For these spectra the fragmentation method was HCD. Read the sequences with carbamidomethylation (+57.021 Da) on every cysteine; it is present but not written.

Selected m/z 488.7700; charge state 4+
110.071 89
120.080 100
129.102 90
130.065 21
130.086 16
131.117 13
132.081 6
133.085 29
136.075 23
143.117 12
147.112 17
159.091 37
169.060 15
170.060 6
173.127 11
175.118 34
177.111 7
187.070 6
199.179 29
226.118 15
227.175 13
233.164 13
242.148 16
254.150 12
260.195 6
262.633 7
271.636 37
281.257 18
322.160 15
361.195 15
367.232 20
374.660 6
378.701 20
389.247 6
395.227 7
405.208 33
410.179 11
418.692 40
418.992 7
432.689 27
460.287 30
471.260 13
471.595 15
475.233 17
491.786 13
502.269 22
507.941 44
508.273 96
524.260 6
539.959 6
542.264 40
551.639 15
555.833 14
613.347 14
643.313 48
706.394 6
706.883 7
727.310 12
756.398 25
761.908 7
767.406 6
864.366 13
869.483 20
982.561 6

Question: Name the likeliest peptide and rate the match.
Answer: EGLIQWDKLLLTHTER, probability 0.99

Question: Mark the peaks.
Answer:
imm H: 110.071
imm W: 159.091
b2-H2O+: 169.060
y1+: 175.118
b2+: 187.070
y4-H2O++: 262.633
y4++: 271.636
y5++: 322.160
y6++: 378.701
b4-H2O+: 395.227
y3+: 405.208
y11+++: 471.260
y11+++ isotope: 471.595
y8++: 491.786
y4-H2O+: 524.260
y4+: 542.264
y13+++: 551.639
y9++: 555.833
y10++: 613.347
y5+: 643.313
y6+: 756.398
y12-NH3++: 761.908
y7+: 869.483
y8+: 982.561

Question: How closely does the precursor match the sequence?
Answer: The calculated value is m/z 488.7705, and the resulting error is -0.9 ppm.

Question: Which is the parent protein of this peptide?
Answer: Cell surface A33 antigen (GPA33, Q99795), residues 53 to 68.

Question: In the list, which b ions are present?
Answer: b2.

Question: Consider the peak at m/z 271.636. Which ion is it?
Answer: m/z 271.636 represents y4++, namely the last 4 residues (HTER), charge 2+.